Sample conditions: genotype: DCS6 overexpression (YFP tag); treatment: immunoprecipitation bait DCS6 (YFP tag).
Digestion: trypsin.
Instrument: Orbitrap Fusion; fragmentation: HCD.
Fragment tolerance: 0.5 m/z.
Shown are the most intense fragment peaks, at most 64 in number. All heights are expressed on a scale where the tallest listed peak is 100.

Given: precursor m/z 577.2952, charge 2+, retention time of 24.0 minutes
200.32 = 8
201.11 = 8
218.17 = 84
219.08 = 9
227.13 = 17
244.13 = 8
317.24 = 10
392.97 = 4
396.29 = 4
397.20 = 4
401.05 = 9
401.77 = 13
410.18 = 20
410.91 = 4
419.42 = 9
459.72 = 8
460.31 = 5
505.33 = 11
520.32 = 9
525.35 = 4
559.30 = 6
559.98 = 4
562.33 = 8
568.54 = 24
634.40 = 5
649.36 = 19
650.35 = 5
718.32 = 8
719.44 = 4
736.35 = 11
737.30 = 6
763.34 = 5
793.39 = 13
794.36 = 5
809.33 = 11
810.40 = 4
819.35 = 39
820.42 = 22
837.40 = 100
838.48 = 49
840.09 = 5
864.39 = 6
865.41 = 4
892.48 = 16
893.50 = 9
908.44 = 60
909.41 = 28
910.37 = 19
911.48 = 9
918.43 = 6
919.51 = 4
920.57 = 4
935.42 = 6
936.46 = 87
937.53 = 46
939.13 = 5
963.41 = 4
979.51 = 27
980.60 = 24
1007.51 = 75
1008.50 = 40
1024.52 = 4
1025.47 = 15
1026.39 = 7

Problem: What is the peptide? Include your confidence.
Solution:
* SRFEESTVAK | 0.99

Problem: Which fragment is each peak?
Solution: b7 (837.40); b8 (936.46); y2 (218.17); b9 (1007.51); b7 isotope (838.48); b8 isotope (937.53); b9 isotope (1008.50); b7-H2O (819.35); a9 (979.51); precursor-H2O++ (568.54); b5 (649.36); b2-NH3 (227.13); y8-H2O (892.48); b6 (736.35); y5 (505.33); y3 (317.24); b7++ (419.42); b4 (520.32); b6-H2O (718.32); y2-NH3 (201.11); b2 (244.13); b8-H2O (918.43); b6 isotope (737.30); b5 isotope (650.35); y6 (634.40); y7 (763.34)

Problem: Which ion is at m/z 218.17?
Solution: The peak at m/z 218.17 is the ion y2, which here means the last 2 residues (AK), charge 1+.

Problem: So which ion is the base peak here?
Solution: Ion: b7. m/z: 837.40. Corresponds to the first 7 residues (SRFEEST), charge 1+.